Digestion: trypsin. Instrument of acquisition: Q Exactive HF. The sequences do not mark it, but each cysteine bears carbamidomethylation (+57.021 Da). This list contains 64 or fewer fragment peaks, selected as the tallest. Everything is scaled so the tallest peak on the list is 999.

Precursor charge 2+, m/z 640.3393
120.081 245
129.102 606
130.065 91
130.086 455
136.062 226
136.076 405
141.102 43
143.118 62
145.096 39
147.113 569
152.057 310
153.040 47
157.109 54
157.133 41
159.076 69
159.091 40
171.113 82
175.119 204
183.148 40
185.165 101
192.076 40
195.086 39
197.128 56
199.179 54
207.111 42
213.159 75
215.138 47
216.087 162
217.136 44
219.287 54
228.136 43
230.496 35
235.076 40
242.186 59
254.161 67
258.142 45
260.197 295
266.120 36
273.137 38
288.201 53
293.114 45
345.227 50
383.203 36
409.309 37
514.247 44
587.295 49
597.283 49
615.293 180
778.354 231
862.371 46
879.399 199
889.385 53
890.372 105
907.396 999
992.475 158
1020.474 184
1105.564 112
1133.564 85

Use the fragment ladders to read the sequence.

Neutral precursor mass: 1278.664 Da, from m/z 640.3393 at charge 2+.

The b series goes from the N-terminus, and its starting value is a proton (1.007):
b2 254.161: +253.154 = a gap consistent with P + R
b3 383.203: +129.042 = E
b4 514.247: +131.044 = M
b5 615.293: +101.046 = T
b6 778.354: +163.061 = Y
b7 907.396: +129.042 = E
b8 1020.474: +113.078 = L/I
b9 1133.564: +113.090 = L/I
Between the last b ion and the whole peptide (MH+ - H2O): 128.10 = K

Result: [253.154]EMTYELLK, incomplete where a mass is shown. Any L could be I.

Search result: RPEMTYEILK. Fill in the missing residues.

253.154 = RP (calculated 253.154)
Its calculated mass is 1278.664 Da, and the precursor gives 1278.664.

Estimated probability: 99%
Assigned peaks: 147.113 y1 | 260.197 y2 | 254.161 b2 | 383.203 b3 | 514.247 b4 | 615.293 b5 | 778.354 b6 | 907.396 b7 | 1020.474 b8 | 1133.564 b9 | 129.102 y1-H2O | 130.086 y1-NH3 | 242.186 y2-H2O | 1105.564 y9-H2O | 597.283 b5-H2O | 889.385 b7-H2O | 890.372 b7-NH3 | 587.295 a5 | 879.399 a7 | 293.114 int YE | 136.076 Imm-Y